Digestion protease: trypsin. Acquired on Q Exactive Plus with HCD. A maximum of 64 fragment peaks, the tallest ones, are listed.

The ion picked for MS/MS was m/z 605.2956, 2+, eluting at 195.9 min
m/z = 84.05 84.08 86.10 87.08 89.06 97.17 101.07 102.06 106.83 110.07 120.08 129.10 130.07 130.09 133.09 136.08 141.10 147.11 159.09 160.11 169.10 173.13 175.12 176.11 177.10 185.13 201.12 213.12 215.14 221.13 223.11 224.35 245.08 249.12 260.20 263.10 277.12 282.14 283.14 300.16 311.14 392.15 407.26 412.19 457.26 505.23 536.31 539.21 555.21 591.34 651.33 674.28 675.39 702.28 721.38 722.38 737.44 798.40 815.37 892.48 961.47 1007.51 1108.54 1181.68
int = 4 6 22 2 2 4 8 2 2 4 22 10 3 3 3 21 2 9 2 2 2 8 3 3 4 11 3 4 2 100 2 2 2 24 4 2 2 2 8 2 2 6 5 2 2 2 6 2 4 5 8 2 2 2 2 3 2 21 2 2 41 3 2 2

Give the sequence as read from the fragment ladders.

The precursor at m/z 605.2956 with charge 2+ has a neutral mass of 1208.577 Da.

We read the y series from the C-terminus, starting from water plus a proton (19.018):
y1 147.11: +128.09 = K
y2 260.20: +113.09 = L/I
y3 407.26: +147.06 = F
y4 536.31: +129.05 = E
y5 651.33: +115.02 = D
y6 798.40: +147.07 = F
y7 961.47: +163.07 = Y
y8 1108.54: +147.07 = F
Step from the last y ion to MH+: 101.04 = T

b ladder from the N-terminus, baseline proton = 1.007:
b2 249.12: +248.11 = tentatively F + T, order unknown
b3 412.19: +163.07 = Y
b5 674.28: +262.09 = tentatively D + F, or M + M, order unknown

The peptide assignment is TFYFDEFLK, for which the calculated mass is 1208.575 Da. Note that the steps do not separate L from I.

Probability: 99%
Peak annotations:
E-H2O immonium	84.05
K-NH3 immonium	84.08
L/I immonium	86.10
E immonium	102.06
F immonium	120.08
y1-H2O	129.10
y1-NH3	130.09
Y immonium	136.08
y1	147.11
a2	221.13
int DE	245.08
b2	249.12
y2	260.20
int FD	263.10
int EF	277.12
int FY-CO	283.14
int FY	311.14
int FDE	392.15
y3	407.26
b3	412.19
int DEFL	505.23
y4	536.31
int FDEF	539.21
int YFDE	555.21
y5	651.33
b5	674.28
y6	798.40
y7	961.47
y8	1108.54